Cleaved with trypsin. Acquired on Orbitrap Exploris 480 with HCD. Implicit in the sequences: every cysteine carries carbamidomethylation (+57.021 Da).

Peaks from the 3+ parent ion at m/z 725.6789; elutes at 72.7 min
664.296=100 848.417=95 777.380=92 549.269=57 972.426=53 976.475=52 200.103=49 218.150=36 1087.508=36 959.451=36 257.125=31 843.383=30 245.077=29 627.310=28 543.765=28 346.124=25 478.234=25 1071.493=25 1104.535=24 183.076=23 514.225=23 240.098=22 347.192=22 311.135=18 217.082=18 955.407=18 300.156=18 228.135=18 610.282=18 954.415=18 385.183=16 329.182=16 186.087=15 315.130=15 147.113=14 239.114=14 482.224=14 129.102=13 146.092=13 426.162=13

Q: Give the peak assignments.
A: [(147.113, "y1 +K"), (218.150, "y2 +A"), (347.192, "y3 +E"), (478.234, "y4 +M"), (549.269, "y5 +A"), (664.296, "y6 +D"), (777.380, "y7 +I"), (848.417, "y8 +A"), (976.475, "y9 +Q"), (1104.535, "y10 +Q"), (200.103, "b2 +AQ"), (257.125, "b3 +G"), (385.183, "b4 +Q"), (514.225, "b5 +E"), (627.310, "b6 +L"), (843.383, "b8 +TD"), (972.426, "b9 +E"), (1071.493, "b10 +V"), (129.102, "y1-H2O"), (329.182, "y3-H2O"), (959.451, "y9-NH3"), (1087.508, "y10-NH3"), (543.765, "y10-H2O++"), (183.076, "b2-NH3"), (239.114, "b3-H2O"), (240.098, "b3-NH3"), (610.282, "b6-NH3"), (954.415, "b9-H2O"), (955.407, "b9-NH3"), (186.087, "internal QG"), (217.082, "internal TD"), (228.135, "internal VQ"), (245.077, "internal DE"), (300.156, "internal AID"), (315.130, "internal GQE"), (346.124, "internal TDE")]

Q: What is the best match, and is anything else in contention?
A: AQGQELTDEVQQAIDAMEAK (very strong, 99%)

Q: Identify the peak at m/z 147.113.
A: The peak at m/z 147.113 comes from y1, that is, the last residue (K), charge 1+.

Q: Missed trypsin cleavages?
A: No.